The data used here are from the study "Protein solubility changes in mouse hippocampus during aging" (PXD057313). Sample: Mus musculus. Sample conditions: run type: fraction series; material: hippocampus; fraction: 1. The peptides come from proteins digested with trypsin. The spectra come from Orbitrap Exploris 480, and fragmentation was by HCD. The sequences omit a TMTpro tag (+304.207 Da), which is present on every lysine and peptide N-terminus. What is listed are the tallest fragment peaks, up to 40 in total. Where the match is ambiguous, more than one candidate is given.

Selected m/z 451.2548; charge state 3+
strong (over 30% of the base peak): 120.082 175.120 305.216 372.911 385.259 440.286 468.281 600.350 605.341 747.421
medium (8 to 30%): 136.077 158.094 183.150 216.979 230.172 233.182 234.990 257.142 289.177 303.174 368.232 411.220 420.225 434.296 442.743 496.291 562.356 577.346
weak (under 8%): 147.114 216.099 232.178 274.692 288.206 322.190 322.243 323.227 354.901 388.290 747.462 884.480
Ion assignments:
ion	m/z
Imm-F	120.082
Imm-Y	136.077
y1-NH3	158.094
y1	175.120
int(SQ)	216.099
y2	288.206
b2 2+	303.174
cleaved tag	305.216
y3-NH3	368.232
y3	385.259
b4-H2O 2+	411.220
b4 2+	420.225
a1	440.286
y7 2+	442.743
b1	468.281
y4-NH3	496.291
a2	577.346
y5	600.350
b2	605.341
y6	747.421
y7	884.480
Best hit: YHFSQPIR
P(correct): 0.99
Could also be: none found
Molecular formula: C57[13C]7H95N15[15N]2O15; Theoretical neutral mass: 1350.7369 Da; Precursor mass error: +4.2 ppm; Intensity explained: 72%; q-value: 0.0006; From protein: Transmembrane protein 178A (Tmem178a, Q9CZ16); Position in protein: 144-151; Neutral mass: 1350.743 Da; Stretches of unproven order: none